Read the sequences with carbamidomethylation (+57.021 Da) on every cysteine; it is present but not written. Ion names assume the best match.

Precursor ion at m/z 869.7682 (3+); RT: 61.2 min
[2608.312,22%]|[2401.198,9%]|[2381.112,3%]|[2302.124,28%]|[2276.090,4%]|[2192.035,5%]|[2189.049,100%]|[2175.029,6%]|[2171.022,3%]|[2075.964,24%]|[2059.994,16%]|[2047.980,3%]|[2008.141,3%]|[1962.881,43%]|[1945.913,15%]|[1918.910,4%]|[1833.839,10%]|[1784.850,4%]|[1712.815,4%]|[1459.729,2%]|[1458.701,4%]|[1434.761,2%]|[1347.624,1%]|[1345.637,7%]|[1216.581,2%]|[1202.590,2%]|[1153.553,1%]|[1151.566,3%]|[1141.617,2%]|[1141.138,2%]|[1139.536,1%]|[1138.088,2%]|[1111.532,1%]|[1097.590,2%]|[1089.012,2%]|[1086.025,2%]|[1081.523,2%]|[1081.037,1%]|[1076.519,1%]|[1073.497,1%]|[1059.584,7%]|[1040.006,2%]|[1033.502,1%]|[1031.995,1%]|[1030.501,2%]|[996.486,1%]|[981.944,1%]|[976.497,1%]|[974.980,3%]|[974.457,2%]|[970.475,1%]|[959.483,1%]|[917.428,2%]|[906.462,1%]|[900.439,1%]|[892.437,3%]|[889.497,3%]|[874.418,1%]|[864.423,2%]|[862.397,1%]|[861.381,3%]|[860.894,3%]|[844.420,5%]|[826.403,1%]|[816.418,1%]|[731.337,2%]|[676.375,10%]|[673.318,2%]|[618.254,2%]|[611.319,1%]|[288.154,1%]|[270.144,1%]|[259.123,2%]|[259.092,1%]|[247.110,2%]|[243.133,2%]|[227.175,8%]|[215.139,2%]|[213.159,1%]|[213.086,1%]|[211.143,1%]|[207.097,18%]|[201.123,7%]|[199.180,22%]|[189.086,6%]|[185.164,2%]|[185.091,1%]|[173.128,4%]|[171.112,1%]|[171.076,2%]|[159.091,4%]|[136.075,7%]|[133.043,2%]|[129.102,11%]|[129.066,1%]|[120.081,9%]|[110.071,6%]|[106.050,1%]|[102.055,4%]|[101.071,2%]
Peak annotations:
106.050: y1
207.097: y2
2381.112: y21
227.175: b2
731.337: b7
844.420: b8
1712.815: b15
892.437: b16++
2059.994: b18
1030.501: b18++
2189.049: b19
2302.124: b20
1151.566: b20++
2401.198: b21
189.086: y2-H2O
288.154: y3-H2O
1153.553: y20-H2O++
826.403: b8-H2O
2171.022: b19-H2O
1086.025: b19-H2O++
199.180: a2
171.112: internal IG
173.128: internal VT-CO
185.164: internal IV-CO
201.123: internal VT
211.143: internal IP
213.159: internal IV
215.139: internal LE-CO
243.133: internal LE
102.055: imm(E)
110.071: imm(H)
133.043: imm(C(cam))
136.075: imm(Y)
Candidate: IIGGTECIPHSRPYMAYLEIVTS [90%]
Modifications: only the fixed ones | Calculated monoisotopic mass: 2606.2873 Da | Mass error: -1.7 ppm | Share of listed intensity explained: 50% | Bonds covered: 10 of 22 | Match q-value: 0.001 | Protein: Chymase (Cma1, P21844) | Neutral mass: 2606.283 Da | Order not fixed by the main ion series: G3-C7, P9-M15, Y17-L18

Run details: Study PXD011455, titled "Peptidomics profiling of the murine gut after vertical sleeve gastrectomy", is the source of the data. Sample species: Mus musculus. The sample: extract: 80% acetonitrile supernatant, HLB solid phase extraction, reduced and alkylated peptides. The peptides under study were measured in the absence of a protease digestion step. The experiment used Q Exactive as its mass spectrometer.